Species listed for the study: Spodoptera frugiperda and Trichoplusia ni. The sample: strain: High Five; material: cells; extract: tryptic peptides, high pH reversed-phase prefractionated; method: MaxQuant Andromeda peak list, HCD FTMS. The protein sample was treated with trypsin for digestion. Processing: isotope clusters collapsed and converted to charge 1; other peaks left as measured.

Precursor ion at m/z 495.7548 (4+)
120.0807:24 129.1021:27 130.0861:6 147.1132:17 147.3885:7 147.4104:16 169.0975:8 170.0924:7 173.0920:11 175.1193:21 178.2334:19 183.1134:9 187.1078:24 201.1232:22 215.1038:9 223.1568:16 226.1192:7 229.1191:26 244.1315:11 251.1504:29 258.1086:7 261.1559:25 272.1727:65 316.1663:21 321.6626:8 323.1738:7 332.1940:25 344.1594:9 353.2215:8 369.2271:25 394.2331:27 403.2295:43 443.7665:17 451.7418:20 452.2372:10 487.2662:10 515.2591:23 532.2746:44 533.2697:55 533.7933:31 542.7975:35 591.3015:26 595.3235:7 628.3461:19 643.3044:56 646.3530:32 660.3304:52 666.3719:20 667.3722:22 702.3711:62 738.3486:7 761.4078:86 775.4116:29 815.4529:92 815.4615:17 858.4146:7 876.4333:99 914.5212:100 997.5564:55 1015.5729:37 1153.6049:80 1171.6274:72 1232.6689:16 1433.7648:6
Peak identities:
* 147.1132 = y1 +K
* 261.1559 = y2 +N
* 332.1940 = y3 +A
* 403.2295 = y4 +A
* 532.2746 = y5 +E
* 660.3304 = y6 +Q
* 251.1504 = b2 +HL
* 323.1738 = b6(2+)
* 702.3711 = b7 +G
* 815.4529 = b8 +L
* 914.5212 = b9 +V
* 1015.5729 = b10 +T
* 595.3235 = b12(2+) +SS
* 129.1021 = y1-H2O
* 130.0861 = y1-NH3
* 244.1315 = y2-NH3
* 643.3044 = y6-NH3
* 321.6626 = y6-H2O(2+)
* 997.5564 = b10-H2O
* 542.7975 = b11-H2O(2+)
* 1171.6274 = b12-H2O
* 223.1568 = a2
* 183.1134 = VT-H2O internal
* 201.1232 = VT internal
* 258.1086 = QE internal
Candidates, best first:
- HLLGSHGLVTSSMQEAANK (confident)
Modifications: none | Elemental formula: C83H138N26O28S | Calculated monoisotopic mass: 1978.9895 Da | Share of listed intensity explained: 47% | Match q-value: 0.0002 | Precursor neutral mass: 1978.990 Da | Stretches of unproven order: H1-L2, L3-H6